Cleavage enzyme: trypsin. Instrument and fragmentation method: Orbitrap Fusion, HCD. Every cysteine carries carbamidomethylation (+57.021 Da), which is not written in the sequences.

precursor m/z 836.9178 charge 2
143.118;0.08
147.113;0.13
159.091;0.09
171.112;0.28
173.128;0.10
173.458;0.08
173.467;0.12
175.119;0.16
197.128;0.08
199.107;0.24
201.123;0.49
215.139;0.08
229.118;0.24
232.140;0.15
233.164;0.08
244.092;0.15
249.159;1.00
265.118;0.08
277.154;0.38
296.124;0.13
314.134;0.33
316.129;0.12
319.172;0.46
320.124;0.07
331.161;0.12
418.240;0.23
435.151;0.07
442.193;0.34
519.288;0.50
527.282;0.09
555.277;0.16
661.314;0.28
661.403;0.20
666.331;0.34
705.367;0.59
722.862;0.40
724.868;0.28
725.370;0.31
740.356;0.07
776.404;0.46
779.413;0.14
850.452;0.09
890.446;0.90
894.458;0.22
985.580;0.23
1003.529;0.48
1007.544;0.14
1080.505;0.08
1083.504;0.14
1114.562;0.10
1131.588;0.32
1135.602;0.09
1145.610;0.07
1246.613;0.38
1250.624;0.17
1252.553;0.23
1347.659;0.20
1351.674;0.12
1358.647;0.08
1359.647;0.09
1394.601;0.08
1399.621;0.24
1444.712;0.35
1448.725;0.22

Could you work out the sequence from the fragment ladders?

Precursor (2+) at m/z 836.9178: neutral mass 1671.821 Da.

Start at 19.018 (water plus a proton) and follow the y series from the C-terminus:
y1 175.119: +156.101 = R
y2 232.140: +57.021 = G
y3 319.172: +87.032 = S
y4 418.240: +99.068 = V
y5 519.288: +101.048 = T
y6 705.367: +186.079 = W
y7 776.404: +71.037 = A
y8 890.446: +114.042 = N
y9 1003.529: +113.083 = L/I
y10 1131.588: +128.059 = Q
y11 1246.613: +115.025 = D
y12 1347.659: +101.046 = T
y13 1444.712: +97.053 = P
Whole peptide (MH+) minus the last y ion: 228.12 = perhaps D + L/I, or E + V (order unknown)

That gives <gap 228.12>PTDQLNAWTVSGR; these steps do not settle the rest. Any L could be I.

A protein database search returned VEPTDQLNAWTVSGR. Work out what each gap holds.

228.12: VE, 228.111 by calculation
Its calculated mass is 1671.822 Da, and the precursor gives 1671.821.

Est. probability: 99%
Assigned peaks: 159.091 [Imm-W], 171.112 [internal PT-CO], 175.119 [y1], 199.107 [internal PT], 201.123 [a2], 229.118 [b2], 232.140 [y2], 244.092 [internal DQ], 296.124 [internal PTD-H2O], 314.134 [internal PTD], 319.172 [y3], 418.240 [y4], 442.193 [internal PTDQ], 519.288 [y5], 555.277 [internal PTDQL], 705.367 [y6], 722.862 [y13++], 776.404 [y7], 890.446 [y8], 1003.529 [y9], 1114.562 [y10-NH3], 1131.588 [y10], 1246.613 [y11], 1347.659 [y12], 1444.712 [y13]